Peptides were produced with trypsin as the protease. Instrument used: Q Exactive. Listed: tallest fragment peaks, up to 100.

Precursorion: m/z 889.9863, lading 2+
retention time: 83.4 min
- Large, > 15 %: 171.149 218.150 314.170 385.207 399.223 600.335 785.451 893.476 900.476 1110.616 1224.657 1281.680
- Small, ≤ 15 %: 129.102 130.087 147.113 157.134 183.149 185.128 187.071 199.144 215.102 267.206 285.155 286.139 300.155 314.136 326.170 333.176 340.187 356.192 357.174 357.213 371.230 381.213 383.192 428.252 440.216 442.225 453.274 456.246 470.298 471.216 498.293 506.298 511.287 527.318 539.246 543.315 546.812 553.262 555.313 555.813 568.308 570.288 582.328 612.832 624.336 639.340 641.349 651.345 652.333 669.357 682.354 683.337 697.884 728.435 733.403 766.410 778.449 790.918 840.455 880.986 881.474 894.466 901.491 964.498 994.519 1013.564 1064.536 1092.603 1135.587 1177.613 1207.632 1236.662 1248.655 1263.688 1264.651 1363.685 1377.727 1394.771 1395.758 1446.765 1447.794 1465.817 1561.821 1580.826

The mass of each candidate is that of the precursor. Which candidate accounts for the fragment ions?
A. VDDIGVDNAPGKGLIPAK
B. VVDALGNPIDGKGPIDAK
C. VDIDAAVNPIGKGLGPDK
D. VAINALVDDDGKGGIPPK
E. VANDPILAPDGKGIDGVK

B. Count the b and y ions that match: 5 for A, 31 for B, 3 for C, 2 for D and 4 for E.

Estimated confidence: 0.99
Assigned peaks:
1110.616	y11
1281.680	y13
385.207	b4
785.451	y8
314.170	b3
600.335	y6
218.150	y2
399.223	internal VDAL
900.476	y9
1224.657	y12
171.149	a2
333.176	y3
199.144	b2
790.918	y16^2+
1264.651	y13-NH3
1394.771	y14
669.357	b7
733.403	y15^2+
286.139	internal VDA
498.293	b5
1561.821	b16
641.349	y13^2+
555.813	y11^2+
300.155	internal DAL
511.287	internal PIDGK
543.315	y5
652.333	b7-NH3
1092.603	y11-H2O
357.213	a4
1013.564	y10
470.298	a5
129.102	y1-H2O
1580.826	y16
326.170	internal PID
697.884	y14^2+
555.313	b6
147.113	y1
612.832	y12^2+
880.986	prec-H2O^2+
357.174	internal DALG
1207.632	y12-NH3
881.474	prec-NH3^2+
728.435	y7
568.308	internal PIDGKG
840.455	y17^2+
994.519	b10
1236.662	b13
285.155	internal LGN
1377.727	y14-NH3
527.318	a6
130.087	y1-NH3
356.192	internal ALGN
187.071	internal DA
1447.794	y15-H2O
442.225	y9-NH3^2+
440.216	internal NPID
582.328	y6-H2O
766.410	b8
546.812	y11-H2O^2+
157.134	internal AL-CO
215.102	internal VD
185.128	internal AL
651.345	b7-H2O
428.252	y4-H2O
383.192	internal PIDG